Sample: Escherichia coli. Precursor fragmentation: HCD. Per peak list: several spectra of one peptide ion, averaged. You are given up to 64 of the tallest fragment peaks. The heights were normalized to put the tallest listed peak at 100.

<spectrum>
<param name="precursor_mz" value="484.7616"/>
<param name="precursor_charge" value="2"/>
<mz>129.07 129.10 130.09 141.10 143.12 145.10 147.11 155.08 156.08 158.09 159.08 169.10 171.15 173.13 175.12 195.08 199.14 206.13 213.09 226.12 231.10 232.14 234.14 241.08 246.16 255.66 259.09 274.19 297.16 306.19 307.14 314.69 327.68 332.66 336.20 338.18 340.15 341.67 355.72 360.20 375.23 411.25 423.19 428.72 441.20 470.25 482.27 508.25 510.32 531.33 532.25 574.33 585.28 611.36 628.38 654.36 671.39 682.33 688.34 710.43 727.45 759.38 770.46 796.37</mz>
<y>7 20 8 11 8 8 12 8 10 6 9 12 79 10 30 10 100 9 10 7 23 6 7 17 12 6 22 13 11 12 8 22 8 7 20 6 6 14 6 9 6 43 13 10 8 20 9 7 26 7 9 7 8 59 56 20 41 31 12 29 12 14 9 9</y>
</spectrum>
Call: EEVTVHVR [high, 99%]
Mods: none
Formula: C41H69N13O14
Theoretical neutral mass: 967.5087 Da
Share of listed intensity explained: 29%
Bonds covered: 6 of 7
Taxon: Escherichia coli
Peak annotations: 158.09 -> y1-NH3, 175.12 -> y1, 231.10 -> a2, 241.08 -> b2-H2O, 255.66 -> y4++, 259.09 -> b2, 274.19 -> y2, 306.19 -> y5++, 338.18 -> internal TVH, 340.15 -> b3-H2O, 355.72 -> y6++, 411.25 -> y3, 441.20 -> b4-H2O, 510.32 -> y4, 611.36 -> y5, 710.43 -> y6